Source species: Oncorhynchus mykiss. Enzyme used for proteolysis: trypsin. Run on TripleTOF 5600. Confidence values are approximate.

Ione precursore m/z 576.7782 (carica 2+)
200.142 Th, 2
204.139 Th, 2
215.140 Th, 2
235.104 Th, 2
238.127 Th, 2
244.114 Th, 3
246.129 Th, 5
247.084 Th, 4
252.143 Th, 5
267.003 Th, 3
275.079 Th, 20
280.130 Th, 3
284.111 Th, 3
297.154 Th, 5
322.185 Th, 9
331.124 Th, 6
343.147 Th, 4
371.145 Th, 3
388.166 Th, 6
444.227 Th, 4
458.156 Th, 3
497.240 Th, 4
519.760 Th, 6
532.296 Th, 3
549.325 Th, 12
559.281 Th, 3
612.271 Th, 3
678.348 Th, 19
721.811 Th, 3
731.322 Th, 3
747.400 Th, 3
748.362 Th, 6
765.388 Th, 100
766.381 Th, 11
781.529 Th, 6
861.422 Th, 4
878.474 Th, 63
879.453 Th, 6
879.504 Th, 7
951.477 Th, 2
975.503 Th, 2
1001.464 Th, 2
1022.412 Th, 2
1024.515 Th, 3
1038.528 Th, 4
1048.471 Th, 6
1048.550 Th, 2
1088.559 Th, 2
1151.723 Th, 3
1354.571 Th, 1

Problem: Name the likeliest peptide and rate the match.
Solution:
  NC[Carbamidomethyl]ISENLFR 99%

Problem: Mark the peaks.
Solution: [(247.084, "a2"), (275.079, "b2"), (322.185, "y2"), (331.124, "SEN internal"), (371.145, "b3-NH3"), (388.166, "b3"), (519.760, "y8++"), (532.296, "y4-NH3"), (549.325, "y4"), (678.348, "y5"), (748.362, "y6-NH3"), (765.388, "y6"), (878.474, "y7")]

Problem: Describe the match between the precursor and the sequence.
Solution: Theoretical m/z 576.7769; mass error +2.2 ppm.

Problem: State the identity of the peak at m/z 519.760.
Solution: At m/z 519.760 the ion is y8++, which denotes the last 8 residues (CISENLFR), charge 2+.

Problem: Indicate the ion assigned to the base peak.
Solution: For m/z 765.388, the assignment is y6: the last 6 residues (SENLFR), charge 1+.

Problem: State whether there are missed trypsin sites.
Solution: No missed sites.